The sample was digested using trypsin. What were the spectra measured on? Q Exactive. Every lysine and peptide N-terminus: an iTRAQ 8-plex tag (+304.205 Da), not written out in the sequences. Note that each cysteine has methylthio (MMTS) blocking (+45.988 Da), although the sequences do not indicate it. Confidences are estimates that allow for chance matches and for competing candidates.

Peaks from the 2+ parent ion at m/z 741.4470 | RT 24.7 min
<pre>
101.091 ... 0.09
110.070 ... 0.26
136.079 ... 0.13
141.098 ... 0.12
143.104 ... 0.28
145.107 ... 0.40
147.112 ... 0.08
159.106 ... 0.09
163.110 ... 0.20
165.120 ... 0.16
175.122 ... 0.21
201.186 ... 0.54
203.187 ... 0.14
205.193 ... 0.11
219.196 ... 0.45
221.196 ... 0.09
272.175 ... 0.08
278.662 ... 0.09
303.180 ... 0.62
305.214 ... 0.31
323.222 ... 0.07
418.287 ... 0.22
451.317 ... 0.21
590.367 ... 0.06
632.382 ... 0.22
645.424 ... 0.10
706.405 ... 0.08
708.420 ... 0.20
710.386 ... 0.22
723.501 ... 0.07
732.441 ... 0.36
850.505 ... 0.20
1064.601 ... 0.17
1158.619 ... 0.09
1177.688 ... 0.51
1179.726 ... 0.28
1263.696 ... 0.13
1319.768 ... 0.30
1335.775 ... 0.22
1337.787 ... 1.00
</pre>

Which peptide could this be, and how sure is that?
IVDKDGAR [probable]

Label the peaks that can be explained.
175.122,y1
303.180,y3
850.505,y5
1064.601,y7
632.382,b3
1179.726,b5
590.367,b5²⁺
732.441,precursor-H2O²⁺
305.214,tag ion

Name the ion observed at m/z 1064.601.
m/z 1064.601, ion y7, the last 7 residues (VDKDGAR), charge 1+.

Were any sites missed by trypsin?
After K4; 1 in total.

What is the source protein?
Proteasome subunit beta (Lalb_Chr05g0211141, A0A6A4QH57, Lupinus albus), residues 181 to 188 (other genes whose proteins hold it: 1).

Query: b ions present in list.
b3 and b5.